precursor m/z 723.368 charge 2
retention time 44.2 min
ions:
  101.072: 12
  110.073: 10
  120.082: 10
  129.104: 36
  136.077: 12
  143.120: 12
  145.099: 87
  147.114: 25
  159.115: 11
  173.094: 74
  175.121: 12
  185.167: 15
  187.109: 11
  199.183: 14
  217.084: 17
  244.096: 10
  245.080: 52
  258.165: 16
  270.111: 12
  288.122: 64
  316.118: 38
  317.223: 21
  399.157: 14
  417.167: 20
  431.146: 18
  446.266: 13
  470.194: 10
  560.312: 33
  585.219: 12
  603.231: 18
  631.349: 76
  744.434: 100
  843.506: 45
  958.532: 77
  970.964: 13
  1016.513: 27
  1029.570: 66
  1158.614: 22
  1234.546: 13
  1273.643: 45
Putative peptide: TADEADVLANEGLK
Estimated probability: 99%
Intensity explained: 84%
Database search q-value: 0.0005
Peptide ends: one end was not made by the enzyme
Order taken from the database: T1-A2, G12-L13
Fragment matches: 129.104 is y1-H2O | 145.099 is a2 | 147.114 is y1 | 173.094 is b2 | 217.084 is DE-CO internal | 244.096 is NE internal | 245.080 is DE internal | 270.111 is b3-H2O | 288.122 is b3 | 316.118 is ADE internal | 317.223 is y3 | 399.157 is b4-H2O | 417.167 is b4 | 431.146 is DEAD internal | 446.266 is y4 | 470.194 is b5-H2O | 560.312 is y5 | 585.219 is b6-H2O | 603.231 is b6 | 631.349 is y6 | 744.434 is y7 | 843.506 is y8 | 958.532 is y9 | 1029.570 is y10 | 1158.614 is y11 | 1273.643 is y12

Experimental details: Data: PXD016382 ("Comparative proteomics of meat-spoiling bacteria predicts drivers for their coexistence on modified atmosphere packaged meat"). Conditions of this sample: material: bacterial cells; medium: meat simulation medium; time: exponential growth phase. Protease: trypsin. Setup: Q Exactive HF-X, HCD.